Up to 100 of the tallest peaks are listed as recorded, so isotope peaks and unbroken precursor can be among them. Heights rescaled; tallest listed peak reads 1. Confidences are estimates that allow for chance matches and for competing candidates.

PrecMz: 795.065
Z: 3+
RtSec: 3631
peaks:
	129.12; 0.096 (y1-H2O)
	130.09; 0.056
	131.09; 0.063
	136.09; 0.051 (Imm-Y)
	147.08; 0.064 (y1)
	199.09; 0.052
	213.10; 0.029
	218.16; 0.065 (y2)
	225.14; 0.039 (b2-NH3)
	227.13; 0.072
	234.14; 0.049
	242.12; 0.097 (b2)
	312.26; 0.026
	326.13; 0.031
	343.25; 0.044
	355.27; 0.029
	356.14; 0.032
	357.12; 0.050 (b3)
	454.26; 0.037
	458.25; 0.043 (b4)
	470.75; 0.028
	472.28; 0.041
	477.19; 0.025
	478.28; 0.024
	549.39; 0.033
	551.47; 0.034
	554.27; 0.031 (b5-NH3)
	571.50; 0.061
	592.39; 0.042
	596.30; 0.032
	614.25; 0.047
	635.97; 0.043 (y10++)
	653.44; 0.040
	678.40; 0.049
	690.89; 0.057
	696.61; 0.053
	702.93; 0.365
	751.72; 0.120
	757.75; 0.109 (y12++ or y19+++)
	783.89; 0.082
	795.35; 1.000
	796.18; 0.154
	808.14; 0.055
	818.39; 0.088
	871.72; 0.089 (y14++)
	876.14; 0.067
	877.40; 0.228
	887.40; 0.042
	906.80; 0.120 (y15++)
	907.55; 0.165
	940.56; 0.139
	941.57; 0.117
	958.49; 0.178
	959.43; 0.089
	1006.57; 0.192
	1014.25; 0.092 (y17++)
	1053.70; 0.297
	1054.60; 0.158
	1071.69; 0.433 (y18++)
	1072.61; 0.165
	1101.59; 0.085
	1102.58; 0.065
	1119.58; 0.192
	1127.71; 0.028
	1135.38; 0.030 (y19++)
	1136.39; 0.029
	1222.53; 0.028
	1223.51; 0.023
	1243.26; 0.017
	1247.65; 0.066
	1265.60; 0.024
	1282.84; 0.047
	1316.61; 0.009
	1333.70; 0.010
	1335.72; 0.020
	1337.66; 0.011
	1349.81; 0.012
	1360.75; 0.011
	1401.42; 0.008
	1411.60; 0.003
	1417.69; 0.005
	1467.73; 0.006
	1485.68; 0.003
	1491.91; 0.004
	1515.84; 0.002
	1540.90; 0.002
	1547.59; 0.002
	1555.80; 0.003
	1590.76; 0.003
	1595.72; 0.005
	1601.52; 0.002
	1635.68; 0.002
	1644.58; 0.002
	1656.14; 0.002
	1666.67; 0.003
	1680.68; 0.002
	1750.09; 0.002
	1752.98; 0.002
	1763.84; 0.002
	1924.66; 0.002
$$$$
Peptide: LQDTIAKVEDEYRAFQEEAK
Conf.: confident
Competing matches: none found
Mods: none
Calculated mass: 2382.1703 Da
Intensity explained: 21%
Cleavages seen: 9 of 19
Protein match: Cytospin-A (Specc1l, Q2KN98)
Residues: 641-660
Observed mass: 2382.173 Da
Order taken from the database: K7-D10, E11-E18

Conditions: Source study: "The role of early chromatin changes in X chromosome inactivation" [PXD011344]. Material from Mus musculus was analysed. Sample details: strain: TX1072 female embryonic stem cell line or derived clone; material: embryonic stem cell nuclear extract; extract: anti-FLAG immunoprecipitation, on-bead digest. enzyme=trypsin. Fragmentation was carried out by HCD, with Orbitrap Fusion as the instrument. Fragments were measured at unit resolution, so match them within 0.5 m/z.